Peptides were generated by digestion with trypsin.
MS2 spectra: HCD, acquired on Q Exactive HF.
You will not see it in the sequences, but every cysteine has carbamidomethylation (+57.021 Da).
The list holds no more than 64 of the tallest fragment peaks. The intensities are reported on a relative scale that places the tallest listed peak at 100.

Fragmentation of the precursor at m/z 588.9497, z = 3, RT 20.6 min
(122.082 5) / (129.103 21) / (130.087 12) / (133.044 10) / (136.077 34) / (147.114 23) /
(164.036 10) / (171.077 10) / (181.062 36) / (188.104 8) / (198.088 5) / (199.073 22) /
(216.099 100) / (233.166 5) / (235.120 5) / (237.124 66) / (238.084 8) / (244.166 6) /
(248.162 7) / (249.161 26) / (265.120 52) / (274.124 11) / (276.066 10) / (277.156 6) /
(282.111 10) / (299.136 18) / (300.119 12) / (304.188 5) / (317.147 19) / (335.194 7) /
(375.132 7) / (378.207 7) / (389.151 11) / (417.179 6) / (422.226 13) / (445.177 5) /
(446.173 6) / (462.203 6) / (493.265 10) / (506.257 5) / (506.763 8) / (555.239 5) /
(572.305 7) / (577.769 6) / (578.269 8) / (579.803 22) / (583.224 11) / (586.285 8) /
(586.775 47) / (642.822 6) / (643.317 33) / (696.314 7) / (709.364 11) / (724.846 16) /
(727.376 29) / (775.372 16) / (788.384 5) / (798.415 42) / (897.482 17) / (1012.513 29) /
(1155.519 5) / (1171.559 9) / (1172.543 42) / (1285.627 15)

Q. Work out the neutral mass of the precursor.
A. 1763.827 Da [(m/z − 1.00728) × 3].

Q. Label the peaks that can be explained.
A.
y1 147.114
y2 248.162
y3 335.194
y4 422.226
y5 493.265
y7 727.376
y8 798.415
y9 897.482
y10 1012.513
y10²⁺ 506.763
y11 1172.543
y11²⁺ 586.775
y12 1285.627
y12²⁺ 643.317
y13²⁺ 724.846
y14²⁺ 775.372
b2 216.099
b3 317.147
y1-H2O 129.103
y1-NH3 130.087
y6-H2O 572.305
y7-H2O 709.364
y11-NH3 1155.519
y11-H2O²⁺ 577.769
b2-H2O 198.088
b2-NH3 199.073
b3-H2O 299.136
b3-NH3 300.119
b4-H2O 462.203
a2 188.104
internal-HP 235.120
internal-TY-CO 237.124
internal-YI-CO 249.161
internal-TY 265.120
internal-IC 274.124
internal-CN(+0.98) 276.066
internal-YI 277.156
internal-TYI 378.207
internal-ICN(+0.98) 389.151
internal-CN(+0.98)VA 446.173
Imm-C(cam) 133.044
Imm-Y 136.077
y11-H2O²⁺ M+1 578.269

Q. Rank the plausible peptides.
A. SQTYICN(+0.98)VAHPASSTK
Confidence in the match: very high

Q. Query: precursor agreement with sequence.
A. Computed m/z 588.9456, giving +7.0 ppm error.